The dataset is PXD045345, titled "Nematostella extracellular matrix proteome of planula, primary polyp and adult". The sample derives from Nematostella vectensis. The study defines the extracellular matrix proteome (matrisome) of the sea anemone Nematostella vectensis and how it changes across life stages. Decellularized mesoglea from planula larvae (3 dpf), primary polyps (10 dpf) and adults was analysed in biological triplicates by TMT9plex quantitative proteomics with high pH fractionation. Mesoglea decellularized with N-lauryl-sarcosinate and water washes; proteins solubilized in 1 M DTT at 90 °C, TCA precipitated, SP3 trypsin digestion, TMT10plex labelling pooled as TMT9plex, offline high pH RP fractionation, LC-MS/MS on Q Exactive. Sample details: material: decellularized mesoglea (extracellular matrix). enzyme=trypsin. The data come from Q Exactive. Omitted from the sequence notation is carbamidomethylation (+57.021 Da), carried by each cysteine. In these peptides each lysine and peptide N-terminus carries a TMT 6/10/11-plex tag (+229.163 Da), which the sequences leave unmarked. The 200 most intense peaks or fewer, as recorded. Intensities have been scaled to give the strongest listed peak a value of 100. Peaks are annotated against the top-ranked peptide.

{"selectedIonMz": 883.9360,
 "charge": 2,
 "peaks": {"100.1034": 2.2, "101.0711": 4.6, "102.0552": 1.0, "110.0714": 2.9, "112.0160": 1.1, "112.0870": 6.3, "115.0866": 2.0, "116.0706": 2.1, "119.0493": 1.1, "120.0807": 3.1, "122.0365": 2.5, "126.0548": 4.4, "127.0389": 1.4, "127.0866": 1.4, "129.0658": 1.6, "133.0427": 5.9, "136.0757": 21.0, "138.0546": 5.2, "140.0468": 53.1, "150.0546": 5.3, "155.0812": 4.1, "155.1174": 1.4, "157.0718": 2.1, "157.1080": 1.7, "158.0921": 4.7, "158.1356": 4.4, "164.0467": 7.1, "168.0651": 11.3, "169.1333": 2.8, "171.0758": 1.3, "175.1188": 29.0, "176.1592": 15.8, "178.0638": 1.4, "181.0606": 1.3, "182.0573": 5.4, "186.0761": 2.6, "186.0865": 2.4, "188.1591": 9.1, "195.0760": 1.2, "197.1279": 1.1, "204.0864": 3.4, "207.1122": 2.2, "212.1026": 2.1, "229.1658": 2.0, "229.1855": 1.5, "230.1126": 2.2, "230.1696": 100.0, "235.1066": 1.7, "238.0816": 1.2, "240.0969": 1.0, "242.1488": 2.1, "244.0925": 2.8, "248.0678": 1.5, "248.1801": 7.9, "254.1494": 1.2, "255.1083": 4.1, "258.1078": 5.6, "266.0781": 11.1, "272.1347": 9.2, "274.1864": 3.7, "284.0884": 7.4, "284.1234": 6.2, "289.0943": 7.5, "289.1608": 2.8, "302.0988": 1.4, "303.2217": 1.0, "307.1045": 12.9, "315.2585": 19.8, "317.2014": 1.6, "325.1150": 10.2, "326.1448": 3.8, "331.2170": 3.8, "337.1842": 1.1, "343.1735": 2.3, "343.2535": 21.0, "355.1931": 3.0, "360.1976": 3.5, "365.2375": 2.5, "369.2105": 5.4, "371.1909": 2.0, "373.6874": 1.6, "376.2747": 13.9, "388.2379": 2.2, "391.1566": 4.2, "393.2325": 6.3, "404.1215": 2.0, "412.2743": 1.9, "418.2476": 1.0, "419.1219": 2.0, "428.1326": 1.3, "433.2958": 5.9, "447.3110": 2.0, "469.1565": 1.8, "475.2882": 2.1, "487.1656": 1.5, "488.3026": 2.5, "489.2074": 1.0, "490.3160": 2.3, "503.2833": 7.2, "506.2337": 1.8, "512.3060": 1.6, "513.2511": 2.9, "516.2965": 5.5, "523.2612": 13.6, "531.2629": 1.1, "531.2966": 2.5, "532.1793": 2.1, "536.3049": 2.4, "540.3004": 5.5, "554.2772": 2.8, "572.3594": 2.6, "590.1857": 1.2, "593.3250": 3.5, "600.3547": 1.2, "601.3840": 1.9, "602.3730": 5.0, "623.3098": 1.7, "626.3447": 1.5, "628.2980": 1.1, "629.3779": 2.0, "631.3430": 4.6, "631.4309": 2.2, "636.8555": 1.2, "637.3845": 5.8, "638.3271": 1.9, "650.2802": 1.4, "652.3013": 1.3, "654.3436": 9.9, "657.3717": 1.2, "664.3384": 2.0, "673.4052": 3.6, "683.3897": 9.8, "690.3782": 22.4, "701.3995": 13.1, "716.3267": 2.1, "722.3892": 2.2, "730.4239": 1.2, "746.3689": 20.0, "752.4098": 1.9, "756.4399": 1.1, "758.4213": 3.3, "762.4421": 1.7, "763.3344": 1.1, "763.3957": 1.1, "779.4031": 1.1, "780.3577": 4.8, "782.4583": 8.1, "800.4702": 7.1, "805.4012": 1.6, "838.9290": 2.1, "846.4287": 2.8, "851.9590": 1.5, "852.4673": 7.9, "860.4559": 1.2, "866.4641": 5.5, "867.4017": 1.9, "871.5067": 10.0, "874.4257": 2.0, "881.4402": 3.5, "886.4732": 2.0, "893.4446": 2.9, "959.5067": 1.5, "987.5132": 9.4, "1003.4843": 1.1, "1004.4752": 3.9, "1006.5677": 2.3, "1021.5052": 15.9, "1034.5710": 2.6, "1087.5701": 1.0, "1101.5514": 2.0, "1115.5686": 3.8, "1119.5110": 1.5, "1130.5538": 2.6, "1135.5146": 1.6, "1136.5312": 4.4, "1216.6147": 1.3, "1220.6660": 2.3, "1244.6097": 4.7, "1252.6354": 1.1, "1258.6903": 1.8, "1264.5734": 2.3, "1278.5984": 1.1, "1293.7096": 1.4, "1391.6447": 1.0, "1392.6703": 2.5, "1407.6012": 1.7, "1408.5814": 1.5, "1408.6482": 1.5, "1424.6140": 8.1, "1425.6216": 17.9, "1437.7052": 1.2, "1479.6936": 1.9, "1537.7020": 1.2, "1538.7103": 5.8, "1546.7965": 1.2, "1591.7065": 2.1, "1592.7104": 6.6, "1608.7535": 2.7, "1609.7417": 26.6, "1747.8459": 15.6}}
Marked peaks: 175.1188 -> y1; 289.1608 -> y2; 360.1976 -> y3; 523.2612 -> y4; 652.3013 -> y5; 780.3577 -> y6; 893.4446 -> y7; 1021.5052 -> y8; 1136.5312 -> y9; 1424.6140 -> y11; 343.2535 -> b1; 503.2833 -> b2; 631.3430 -> b3; 746.3689 -> b4; 874.4257 -> b5; 987.5132 -> b6; 1115.5686 -> b7; 1244.6097 -> b8; 157.1080 -> y1-18; 158.0921 -> y1-17; 272.1347 -> y2-17; 343.1735 -> y3-17; 506.2337 -> y4-17; 763.3344 -> y6-17; 1003.4843 -> y8-18; 1004.4752 -> y8-17; 1119.5110 -> y9-17; 1407.6012 -> y11-17; 315.2585 -> a1; 475.2882 -> a2; 846.4287 -> a5; 1087.5701 -> a7; 1216.6147 -> a8; 371.1909 -> int(IQE); 404.1215 -> int(CQD); 532.1793 -> int(CQDQ); 101.0711 -> immonium Q; 102.0552 -> immonium E; 112.0870 -> immonium R-17; 133.0427 -> immonium C(cam); 136.0757 -> immonium Y; 230.1696 -> whole tag
Candidates, best first:
1) ICQDQIQEYANR (0.99)
Modified residues: only the fixed ones | Error: -2.6 ppm | Intensity explained: 36% | Taxon: Nematostella vectensis | Order taken from the database: none